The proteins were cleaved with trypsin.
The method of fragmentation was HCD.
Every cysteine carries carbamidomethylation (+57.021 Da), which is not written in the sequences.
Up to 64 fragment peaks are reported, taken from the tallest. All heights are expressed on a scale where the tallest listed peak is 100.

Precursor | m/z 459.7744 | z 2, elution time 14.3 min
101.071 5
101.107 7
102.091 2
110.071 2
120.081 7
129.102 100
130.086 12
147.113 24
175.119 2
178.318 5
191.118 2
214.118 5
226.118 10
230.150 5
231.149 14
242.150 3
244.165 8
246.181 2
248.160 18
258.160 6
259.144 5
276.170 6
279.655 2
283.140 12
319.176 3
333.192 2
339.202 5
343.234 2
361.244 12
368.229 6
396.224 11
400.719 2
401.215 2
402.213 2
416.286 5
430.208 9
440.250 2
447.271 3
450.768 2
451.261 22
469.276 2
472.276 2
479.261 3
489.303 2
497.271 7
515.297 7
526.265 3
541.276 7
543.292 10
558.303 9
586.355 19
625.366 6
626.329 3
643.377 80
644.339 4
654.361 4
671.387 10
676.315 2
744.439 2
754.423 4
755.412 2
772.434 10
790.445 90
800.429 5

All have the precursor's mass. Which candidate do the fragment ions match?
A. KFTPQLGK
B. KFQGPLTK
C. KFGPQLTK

Answer: C (KFGPQLTK). Per candidate, the matched b and y ions number 5 for A, 11 for B and 13 for C.

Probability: 0.99
Matched peaks:
imm Q: 101.07
a1: 101.11
imm F: 120.08
y1-H2O: 129.10
y1-NH3: 130.09
y1: 147.11
PQ internal: 226.12
y2-H2O: 230.15
QL internal: 242.15
y2: 248.16
b2-H2O: 258.16
b2-NH3: 259.14
b2: 276.17
b5 2+: 279.66
GPQ internal: 283.14
b3: 333.19
PQL internal: 339.20
y3-H2O: 343.23
y3: 361.24
GPQL internal: 396.22
FGPQ internal: 430.21
PQLT internal: 440.25
precursor-H2O 2+: 450.77
precursor-NH3 2+: 451.26
y4-NH3: 472.28
y4: 489.30
b5-NH3: 541.28
b5: 558.30
y5: 586.36
y6-H2O: 625.37
y6: 643.38
b6-NH3: 654.36
b6: 671.39
a7: 744.44
b7-H2O: 754.42
b7-NH3: 755.41
b7: 772.43
y7: 790.45